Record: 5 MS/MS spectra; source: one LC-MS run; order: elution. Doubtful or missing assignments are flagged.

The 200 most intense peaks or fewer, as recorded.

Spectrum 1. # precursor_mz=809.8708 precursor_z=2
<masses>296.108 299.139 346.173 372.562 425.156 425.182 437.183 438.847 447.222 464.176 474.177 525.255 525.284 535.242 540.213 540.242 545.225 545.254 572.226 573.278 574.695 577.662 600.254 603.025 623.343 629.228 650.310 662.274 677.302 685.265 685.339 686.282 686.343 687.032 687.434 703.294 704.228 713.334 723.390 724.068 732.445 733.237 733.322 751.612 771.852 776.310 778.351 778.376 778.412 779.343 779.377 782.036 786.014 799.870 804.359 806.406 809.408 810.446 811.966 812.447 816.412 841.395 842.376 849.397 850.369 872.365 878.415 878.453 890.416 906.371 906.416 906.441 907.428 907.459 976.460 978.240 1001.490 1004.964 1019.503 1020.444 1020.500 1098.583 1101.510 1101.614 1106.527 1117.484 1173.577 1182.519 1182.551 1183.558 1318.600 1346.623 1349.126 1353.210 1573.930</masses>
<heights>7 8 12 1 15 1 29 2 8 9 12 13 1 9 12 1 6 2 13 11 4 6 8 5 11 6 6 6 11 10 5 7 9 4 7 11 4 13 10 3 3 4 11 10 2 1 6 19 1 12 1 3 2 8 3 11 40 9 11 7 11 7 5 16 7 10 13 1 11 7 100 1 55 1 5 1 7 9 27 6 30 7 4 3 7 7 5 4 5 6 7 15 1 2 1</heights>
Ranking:
#1 LC[Carbamidomethyl]YYIGATDD[Carbamidomethyl]AATK (20%)
#2 LC[Carbamidomethyl]YYIGATD[Carbamidomethyl]DAATK (15%)
Positional isomers that this scan does not fully resolve.
Measured neutral mass: 1617.727 Da
Ions assigned for the leading candidate: 437.183 (b3) | 545.254 (y5-NH3) | 600.254 (b4) | 677.302 (y6) | 685.339 (a5) | 713.334 (b5) | 778.351 (y7) | 841.395 (b7) | 849.397 (y8) | 906.416 (y9) | 1001.490 (y10-H2O) | 1019.503 (y10) | 1020.500 (y10 isotope) | 1182.551 (y11) | 1183.558 (y11 isotope)

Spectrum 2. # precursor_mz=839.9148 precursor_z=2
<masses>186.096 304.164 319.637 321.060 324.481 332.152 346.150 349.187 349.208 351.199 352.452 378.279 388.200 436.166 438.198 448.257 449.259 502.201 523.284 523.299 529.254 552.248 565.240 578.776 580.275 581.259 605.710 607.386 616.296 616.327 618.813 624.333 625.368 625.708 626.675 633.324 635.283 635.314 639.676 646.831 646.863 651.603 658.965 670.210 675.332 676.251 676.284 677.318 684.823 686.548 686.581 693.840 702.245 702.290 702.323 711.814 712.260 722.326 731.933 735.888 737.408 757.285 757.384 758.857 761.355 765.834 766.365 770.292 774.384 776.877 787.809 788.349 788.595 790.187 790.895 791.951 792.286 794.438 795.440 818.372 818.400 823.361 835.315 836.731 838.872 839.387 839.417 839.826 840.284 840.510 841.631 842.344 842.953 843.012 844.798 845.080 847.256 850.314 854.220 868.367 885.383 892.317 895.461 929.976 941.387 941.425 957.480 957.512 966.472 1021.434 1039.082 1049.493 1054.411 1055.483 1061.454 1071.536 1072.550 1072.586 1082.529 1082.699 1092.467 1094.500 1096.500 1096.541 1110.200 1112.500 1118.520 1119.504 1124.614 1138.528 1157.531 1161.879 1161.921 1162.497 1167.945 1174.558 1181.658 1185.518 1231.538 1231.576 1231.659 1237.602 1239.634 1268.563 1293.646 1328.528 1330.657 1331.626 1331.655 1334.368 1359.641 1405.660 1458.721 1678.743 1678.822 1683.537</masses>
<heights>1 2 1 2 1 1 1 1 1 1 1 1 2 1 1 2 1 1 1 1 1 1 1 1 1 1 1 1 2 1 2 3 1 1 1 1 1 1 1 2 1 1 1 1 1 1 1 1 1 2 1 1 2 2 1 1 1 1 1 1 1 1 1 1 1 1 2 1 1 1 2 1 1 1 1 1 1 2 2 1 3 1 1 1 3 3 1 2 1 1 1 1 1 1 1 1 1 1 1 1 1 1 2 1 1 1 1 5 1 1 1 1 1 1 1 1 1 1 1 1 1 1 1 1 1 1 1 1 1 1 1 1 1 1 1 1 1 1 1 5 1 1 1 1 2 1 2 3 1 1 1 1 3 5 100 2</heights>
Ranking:
#1 [Carbamidomethyl]-YKVC[Carbamidomethyl]NYGLTFTQK (40%)
Measured neutral mass: 1677.815 Da
Ions assigned: 349.187 (b2) | 448.257 (b3) | 449.259 (b3 isotope) | 523.284 (y4) | 578.776 (b9++) | 616.296 (y10++) | 624.333 (y5) | 693.840 (b11-H2O++) | 722.326 (b5) | 737.408 (y6) | 794.438 (y7) | 795.440 (y7 isotope) | 868.367 (b6-NH3) | 885.383 (b6) | 957.512 (y8) | 1055.483 (b8) | 1071.536 (y9) | 1138.528 (b9-H2O) | 1231.576 (y10) | 1330.657 (y11) | 1331.655 (y11 isotope) | 1458.721 (y12) | 1678.822 (precursor)

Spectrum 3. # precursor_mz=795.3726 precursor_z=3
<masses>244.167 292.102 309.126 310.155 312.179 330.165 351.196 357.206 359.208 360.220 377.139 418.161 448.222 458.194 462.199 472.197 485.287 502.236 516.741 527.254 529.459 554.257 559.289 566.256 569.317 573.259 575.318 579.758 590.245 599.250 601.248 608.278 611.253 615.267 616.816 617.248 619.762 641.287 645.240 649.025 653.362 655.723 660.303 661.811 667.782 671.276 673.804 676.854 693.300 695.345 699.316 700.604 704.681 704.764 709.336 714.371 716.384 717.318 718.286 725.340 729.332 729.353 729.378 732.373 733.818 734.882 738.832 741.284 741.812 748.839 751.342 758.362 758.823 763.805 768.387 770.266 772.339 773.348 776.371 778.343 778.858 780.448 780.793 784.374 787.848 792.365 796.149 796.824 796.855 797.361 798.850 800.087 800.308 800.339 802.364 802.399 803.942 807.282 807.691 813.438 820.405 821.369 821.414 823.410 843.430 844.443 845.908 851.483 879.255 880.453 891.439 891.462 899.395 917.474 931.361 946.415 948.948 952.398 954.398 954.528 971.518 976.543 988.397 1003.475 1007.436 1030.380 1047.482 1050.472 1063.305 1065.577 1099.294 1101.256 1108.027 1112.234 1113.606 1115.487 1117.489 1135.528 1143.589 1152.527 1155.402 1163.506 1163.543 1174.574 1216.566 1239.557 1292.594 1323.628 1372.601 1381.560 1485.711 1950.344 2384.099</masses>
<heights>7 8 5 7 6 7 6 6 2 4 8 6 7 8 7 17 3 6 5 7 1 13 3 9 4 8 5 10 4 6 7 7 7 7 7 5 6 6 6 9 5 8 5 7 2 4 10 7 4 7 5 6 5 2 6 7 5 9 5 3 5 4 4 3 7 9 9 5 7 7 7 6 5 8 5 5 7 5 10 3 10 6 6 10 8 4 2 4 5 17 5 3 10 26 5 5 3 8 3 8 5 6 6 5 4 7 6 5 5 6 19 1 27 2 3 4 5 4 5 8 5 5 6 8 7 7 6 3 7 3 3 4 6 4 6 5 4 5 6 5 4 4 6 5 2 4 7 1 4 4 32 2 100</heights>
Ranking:
#1 [Carbamidomethyl]-NHYQAEVFSVNFAESEEAKK (30%)
#2 NH[Carbamidomethyl]YQAEVFSVNFAESEEAKK (10%)
Positional isomers that this scan does not fully resolve.
Measured neutral mass: 2383.096 Da
Ions assigned for the leading candidate: 292.102 (b2-NH3) | 309.126 (b2) | 462.199 (NFAE internal) | 472.197 (b3) | 608.278 (b10-NH3++) | 671.276 (b5) | 673.804 (b11++) | 738.832 (b12-NH3++) | 772.339 (a6) | 773.348 (a6 isotope) | 784.374 (y14-NH3++) | 800.339 (b6) | 802.399 (y7-H2O) | 820.405 (y7) | 891.439 (y8) | 899.395 (b7) | 946.415 (b16-H2O++) | 1115.487 (b9-H2O) | 1135.528 (y10-NH3) | 1152.527 (y10) | 1485.711 (y13) | 2384.099 (precursor)

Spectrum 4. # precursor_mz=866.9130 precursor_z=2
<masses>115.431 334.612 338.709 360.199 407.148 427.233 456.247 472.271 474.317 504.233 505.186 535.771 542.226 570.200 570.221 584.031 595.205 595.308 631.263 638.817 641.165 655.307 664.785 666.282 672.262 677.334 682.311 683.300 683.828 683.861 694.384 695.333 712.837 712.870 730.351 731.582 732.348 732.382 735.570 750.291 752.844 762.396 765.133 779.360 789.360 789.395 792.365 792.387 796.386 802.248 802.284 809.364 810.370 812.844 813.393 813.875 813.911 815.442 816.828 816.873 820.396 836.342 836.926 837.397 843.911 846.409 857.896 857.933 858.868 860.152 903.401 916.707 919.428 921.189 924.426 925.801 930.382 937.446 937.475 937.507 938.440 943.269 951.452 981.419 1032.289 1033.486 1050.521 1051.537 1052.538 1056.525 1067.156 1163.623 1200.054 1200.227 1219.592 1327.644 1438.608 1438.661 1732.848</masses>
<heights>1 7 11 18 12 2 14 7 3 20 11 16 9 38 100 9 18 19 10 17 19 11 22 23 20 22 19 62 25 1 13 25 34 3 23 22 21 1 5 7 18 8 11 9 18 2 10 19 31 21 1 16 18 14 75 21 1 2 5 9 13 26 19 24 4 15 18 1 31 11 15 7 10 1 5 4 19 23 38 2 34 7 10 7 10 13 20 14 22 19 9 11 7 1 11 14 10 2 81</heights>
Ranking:
#1 [Carbamidomethyl]-AYDYLIQNTSFANR (40%)
Measured neutral mass: 1731.811 Da
Ions assigned: 360.199 (y3) | 407.148 (b3) | 542.226 (a4) | 570.221 (b4) | 655.307 (a5) | 677.334 (y6-H2O) | 683.300 (b5) | 695.333 (y6) | 712.837 (y12-NH3++) | 792.365 (y7-NH3) | 796.386 (b6) | 857.896 (precursor-H2O++) | 919.428 (y8-H2O) | 924.426 (b7) | 937.446 (y8) | 1033.486 (y9-NH3) | 1050.521 (y9) | 1163.623 (y10)

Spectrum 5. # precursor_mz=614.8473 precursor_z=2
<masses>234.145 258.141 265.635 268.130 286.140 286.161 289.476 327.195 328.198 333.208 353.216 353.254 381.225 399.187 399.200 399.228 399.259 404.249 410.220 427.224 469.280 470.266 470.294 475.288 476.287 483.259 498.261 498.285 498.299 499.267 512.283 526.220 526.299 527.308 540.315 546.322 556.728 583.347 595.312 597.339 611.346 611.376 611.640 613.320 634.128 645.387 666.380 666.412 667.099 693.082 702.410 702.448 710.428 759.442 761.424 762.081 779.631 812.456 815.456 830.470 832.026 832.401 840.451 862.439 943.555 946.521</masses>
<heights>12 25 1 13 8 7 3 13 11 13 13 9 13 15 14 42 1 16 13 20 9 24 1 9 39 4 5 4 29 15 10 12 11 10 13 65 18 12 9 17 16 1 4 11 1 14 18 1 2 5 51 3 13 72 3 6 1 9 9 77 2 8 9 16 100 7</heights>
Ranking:
#1 [Carbamidomethyl]-DLLAGGVAAAVSK (60%)
#2 D[Carbamidomethyl]LLAGGVAAAVSK (10%)
Positional isomers that this scan does not fully resolve.
Measured neutral mass: 1227.680 Da
Ions assigned for the leading candidate: 234.145 (y2) | 258.141 (a2) | 268.130 (b2-H2O) | 286.140 (b2) | 333.208 (y3) | 399.228 (b3) | 404.249 (y4) | 470.266 (b4) | 475.288 (y5) | 546.322 (y6) | 645.387 (y7) | 702.410 (y8) | 759.442 (y9) | 812.456 (y10-H2O) | 830.470 (y10) | 943.555 (y11)

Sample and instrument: The sample material stems from Mus musculus. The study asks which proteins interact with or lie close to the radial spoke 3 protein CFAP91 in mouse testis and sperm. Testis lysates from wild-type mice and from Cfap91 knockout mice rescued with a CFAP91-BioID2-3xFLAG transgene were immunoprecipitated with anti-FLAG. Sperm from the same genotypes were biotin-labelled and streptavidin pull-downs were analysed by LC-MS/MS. Experimental condition: method: nanoLC-MS/MS, timsTOF Pro. Proteins were digested with trypsin.